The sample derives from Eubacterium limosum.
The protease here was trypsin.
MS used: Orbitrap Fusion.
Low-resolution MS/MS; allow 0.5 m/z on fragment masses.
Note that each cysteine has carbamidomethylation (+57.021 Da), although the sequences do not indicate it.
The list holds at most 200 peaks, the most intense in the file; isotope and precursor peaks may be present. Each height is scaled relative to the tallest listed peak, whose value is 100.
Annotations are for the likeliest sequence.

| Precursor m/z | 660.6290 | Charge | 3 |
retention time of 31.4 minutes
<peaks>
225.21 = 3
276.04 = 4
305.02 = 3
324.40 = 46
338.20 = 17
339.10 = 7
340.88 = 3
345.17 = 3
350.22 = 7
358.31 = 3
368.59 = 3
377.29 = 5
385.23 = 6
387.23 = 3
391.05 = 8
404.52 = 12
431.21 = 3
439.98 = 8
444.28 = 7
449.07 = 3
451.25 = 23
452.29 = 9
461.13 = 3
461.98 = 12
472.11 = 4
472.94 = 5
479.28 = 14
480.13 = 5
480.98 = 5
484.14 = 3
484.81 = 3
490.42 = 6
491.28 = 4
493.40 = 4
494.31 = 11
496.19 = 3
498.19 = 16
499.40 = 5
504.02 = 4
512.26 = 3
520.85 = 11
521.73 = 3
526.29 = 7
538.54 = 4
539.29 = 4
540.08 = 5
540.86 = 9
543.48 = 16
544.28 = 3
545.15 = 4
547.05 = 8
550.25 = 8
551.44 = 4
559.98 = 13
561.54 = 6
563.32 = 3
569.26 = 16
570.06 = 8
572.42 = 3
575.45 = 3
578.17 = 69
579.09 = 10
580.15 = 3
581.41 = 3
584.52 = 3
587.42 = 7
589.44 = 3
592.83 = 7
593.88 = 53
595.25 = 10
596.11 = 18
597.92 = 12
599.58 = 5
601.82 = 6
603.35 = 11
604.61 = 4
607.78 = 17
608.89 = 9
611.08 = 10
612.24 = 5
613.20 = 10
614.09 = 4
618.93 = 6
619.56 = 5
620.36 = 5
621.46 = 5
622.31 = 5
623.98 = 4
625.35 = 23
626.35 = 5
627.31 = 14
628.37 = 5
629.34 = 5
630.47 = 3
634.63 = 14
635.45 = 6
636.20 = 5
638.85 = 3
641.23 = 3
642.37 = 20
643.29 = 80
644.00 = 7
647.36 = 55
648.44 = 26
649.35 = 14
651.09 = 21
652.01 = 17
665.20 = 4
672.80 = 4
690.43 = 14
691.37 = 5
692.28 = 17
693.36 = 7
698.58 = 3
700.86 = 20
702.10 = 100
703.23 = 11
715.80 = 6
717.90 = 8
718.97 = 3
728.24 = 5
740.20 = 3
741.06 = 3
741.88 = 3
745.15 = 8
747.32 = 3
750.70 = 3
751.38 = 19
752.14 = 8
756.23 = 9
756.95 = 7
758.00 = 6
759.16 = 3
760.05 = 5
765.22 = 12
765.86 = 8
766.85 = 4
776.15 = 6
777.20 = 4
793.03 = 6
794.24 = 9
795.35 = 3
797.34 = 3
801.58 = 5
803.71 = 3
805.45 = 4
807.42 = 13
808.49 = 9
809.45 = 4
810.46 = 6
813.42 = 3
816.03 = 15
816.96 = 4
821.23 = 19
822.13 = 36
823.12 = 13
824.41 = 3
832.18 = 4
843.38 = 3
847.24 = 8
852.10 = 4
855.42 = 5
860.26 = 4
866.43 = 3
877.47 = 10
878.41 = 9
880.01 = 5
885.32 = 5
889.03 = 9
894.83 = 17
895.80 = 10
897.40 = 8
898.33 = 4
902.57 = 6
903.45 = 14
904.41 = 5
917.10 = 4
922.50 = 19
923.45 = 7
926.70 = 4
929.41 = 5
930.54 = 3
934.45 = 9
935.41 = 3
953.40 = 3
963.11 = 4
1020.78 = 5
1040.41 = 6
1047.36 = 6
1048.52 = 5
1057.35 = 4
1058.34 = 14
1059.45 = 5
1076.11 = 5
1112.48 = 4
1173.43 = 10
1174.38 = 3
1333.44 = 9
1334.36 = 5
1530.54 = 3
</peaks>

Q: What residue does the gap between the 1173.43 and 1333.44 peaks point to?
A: With a residue mass of 160.03, cysteine (C) with carbamidomethylation matches the gap of 160.01.

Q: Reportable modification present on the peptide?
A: No modifications to list.

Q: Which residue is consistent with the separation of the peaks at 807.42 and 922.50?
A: It works out to 115.08, which fits aspartate (D) (residue mass 115.03).

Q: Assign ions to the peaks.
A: 702.10 = y(11)(2+), 578.17 = b(5) or b(10)-H2O(2+), 647.36 = y(5), 593.88 = y(9)(2+), 324.40 = y(5)(2+), 822.13 = b(14)(2+), 648.44 = y(5)+i, 451.25 = y(3), 922.50 = y(7), 751.38 = y(12)(2+), 338.20 = y(2), 543.48 = y(8)(2+), 816.03 = y(13)(2+), 479.28 = b(4), 903.45 = b(15)(2+), 1058.34 = b(9), 807.42 = y(6), 765.22 = b(13)(2+), 520.85 = b(9)-H2O(2+), 1173.43 = b(10), 452.29 = y(3)+i, 1333.44 = b(11), 794.24 = b(7), 808.49 = y(6)+i, 897.40 = y(14)(2+), 923.45 = y(7)+i, 1059.45 = b(9)+i, 1334.36 = b(11)+i, 480.13 = b(4)+i, 665.20 = b(6), 1174.38 = b(10)+i, 795.35 = b(7)+i

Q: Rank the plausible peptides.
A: DAYEVSETYDCPVLYR, 99%